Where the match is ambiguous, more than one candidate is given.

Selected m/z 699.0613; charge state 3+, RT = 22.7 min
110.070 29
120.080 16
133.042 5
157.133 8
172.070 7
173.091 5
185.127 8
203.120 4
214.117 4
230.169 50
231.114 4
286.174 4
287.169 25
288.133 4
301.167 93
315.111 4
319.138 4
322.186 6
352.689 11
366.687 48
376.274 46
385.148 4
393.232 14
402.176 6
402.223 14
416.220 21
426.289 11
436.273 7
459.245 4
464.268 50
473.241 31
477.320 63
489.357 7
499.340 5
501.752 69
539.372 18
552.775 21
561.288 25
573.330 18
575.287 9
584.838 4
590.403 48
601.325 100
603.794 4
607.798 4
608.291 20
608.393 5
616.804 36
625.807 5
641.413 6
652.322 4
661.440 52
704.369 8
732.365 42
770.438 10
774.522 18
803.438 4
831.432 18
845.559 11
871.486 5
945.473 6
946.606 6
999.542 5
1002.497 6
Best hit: (+229.16)-YAHMVNGFTALALTK(+229.16) [0.99]
Modified residues: a TMT 6/10/11-plex tag on the N-terminus and a TMT 6/10/11-plex tag on K15
Molecular formula: C91[13C]8H157N21[15N]2O24S
Precursor error: -3.9 ppm
Share of listed intensity explained: 81%
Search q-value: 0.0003
Matched peaks: y1 at 376.27; y2 at 477.32; y3 at 590.40; y4 at 661.44; y5 at 774.52; y6 at 845.56; y7 at 946.61; b1 at 393.23; b2 at 464.27; b3 at 601.33; b3^2+ at 301.17; b4 at 732.37; b4^2+ at 366.69; b5 at 831.43; b5^2+ at 416.22; b6 at 945.47; b6^2+ at 473.24; b7 at 1002.50; b7^2+ at 501.75; b8^2+ at 575.29; b9^2+ at 625.81; b9-H2O^2+ at 616.80; b10-H2O^2+ at 652.32; a2 at 436.27; a3 at 573.33; a4 at 704.37; a5 at 803.44; internal AL-CO at 157.13; internal NG at 172.07; internal TA at 173.09; internal AL at 185.13; internal MV-CO at 203.12; internal VN at 214.12; internal MV at 231.11; internal TAL at 286.17; internal NGF at 319.14; internal MVNG at 402.18; immonium H at 110.07; immonium F at 120.08; tag ion at 230.17

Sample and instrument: The protease used was trypsin. The spectra were recorded with HCD fragmentation.